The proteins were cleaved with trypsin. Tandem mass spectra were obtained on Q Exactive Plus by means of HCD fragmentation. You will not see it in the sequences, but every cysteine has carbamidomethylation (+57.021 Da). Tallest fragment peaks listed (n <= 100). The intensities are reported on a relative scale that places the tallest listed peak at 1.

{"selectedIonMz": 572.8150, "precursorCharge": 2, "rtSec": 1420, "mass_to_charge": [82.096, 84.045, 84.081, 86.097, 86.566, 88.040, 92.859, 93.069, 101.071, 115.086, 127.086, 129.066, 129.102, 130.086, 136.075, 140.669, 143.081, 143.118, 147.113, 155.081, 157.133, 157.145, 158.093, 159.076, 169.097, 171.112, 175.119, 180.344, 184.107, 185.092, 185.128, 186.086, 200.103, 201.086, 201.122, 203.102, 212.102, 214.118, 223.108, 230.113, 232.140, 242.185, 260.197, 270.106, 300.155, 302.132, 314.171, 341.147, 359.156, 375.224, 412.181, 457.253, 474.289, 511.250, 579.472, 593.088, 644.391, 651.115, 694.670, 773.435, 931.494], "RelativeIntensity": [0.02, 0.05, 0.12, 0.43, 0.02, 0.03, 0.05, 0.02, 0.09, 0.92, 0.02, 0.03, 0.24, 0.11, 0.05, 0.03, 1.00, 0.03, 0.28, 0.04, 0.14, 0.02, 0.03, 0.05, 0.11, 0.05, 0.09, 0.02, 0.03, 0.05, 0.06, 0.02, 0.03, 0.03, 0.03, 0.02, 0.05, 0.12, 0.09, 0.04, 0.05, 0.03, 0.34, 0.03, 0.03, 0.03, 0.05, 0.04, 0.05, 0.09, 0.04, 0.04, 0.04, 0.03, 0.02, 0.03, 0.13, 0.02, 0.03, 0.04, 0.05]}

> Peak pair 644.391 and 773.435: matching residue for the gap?
Subtraction gives 129.044, which matches the residue mass of glutamate (E) (129.043).

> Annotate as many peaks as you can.
147.113 [y(1) +K], 260.197 [y(2) +L], 375.224 [y(3) +D], 474.289 [y(4) +V], 644.391 [y(6) +AV], 773.435 [y(7) +E], 143.081 [b(2) +AA], 214.118 [b(3) +A], 129.102 [y(1)-H2O], 130.086 [y(1)-NH3], 242.185 [y(2)-H2O], 457.253 [y(9)-H2O²⁺], 115.086 [a(2)], 101.071 [int AG-CO], 129.066 [int AG], 143.118 [int AV-CO], 159.076 [int GT], 171.112 [int AV], 200.103 [int AAG], 201.086 [int EA], 212.102 [int AGT-H2O], 230.113 [int AGT], 300.155 [int EAV], 302.132 [int TEA], 314.171 [int VVD], 359.156 [int AGTE], 84.045 [imm(E-H2O)], 84.081 [imm(K-NH3)], 86.097 [imm(L/I)], 88.040 [imm(D)]

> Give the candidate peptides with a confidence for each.
AAAGTEAVVDLK [near certain]

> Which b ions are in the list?
b2 and b3.

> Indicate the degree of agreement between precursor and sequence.
By calculation the m/z is 572.8141, which means an error of +1.7 ppm.

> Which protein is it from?
Methane monooxygenase/ammonia monooxygenase subunit C (EHO51_01975, A0A3G8M3A3, Methylocystis rosea), residues 11 to 22.

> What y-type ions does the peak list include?
y1, y2, y3, y4, y6 and y7.